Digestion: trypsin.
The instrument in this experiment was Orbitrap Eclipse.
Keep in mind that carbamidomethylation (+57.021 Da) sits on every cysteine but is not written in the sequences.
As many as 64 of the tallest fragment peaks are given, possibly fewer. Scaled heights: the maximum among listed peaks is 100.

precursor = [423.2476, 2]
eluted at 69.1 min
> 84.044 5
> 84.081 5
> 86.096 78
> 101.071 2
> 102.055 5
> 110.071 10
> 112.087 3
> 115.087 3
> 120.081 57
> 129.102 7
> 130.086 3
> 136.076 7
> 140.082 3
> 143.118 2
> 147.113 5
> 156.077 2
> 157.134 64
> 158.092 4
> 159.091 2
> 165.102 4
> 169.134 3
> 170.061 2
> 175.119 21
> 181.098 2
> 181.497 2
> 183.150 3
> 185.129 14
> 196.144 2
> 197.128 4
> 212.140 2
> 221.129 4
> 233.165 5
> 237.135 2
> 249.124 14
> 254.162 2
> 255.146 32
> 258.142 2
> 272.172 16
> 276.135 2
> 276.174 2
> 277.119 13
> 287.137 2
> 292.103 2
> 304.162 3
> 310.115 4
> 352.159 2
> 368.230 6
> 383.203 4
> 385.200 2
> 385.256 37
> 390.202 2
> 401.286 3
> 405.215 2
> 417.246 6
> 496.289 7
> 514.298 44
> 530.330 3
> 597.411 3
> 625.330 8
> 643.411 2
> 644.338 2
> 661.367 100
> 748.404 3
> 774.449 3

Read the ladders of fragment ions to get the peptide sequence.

The precursor appears at m/z 423.2476 with charge 2+; its neutral mass is 844.481 Da.

y ions, from the C-terminus, starting at water plus a proton (19.018):
y1 175.119: +156.101 = R
y2 272.172: +97.053 = P
y3 385.256: +113.084 = L/I
y4 514.298: +129.042 = E
y5 661.367: +147.069 = F
y6 774.449: +113.082 = L/I
Subtracting the last y ion from MH+: 71.04 = A

The peptide matched here is ALFELPR; its mass is calculated as 844.481 Da. The mass differences alone cannot distinguish L from I.

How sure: very high
Assigned peaks: Imm-E-H2O = 84.04, Imm-L/I = 86.10, Imm-E = 102.06, Imm-R-NH3 = 112.09, Imm-F = 120.08, a2 = 157.13, y1-NH3 = 158.09, y1 = 175.12, b2 = 185.13, FE-CO internal = 249.12, y2-H2O = 254.16, y2-NH3 = 255.15, y2 = 272.17, FE internal = 277.12, y3-NH3 = 368.23, y3 = 385.26, LFE internal = 390.20, y4-H2O = 496.29, y4 = 514.30, y5-NH3 = 644.34, y5 = 661.37, y6 = 774.45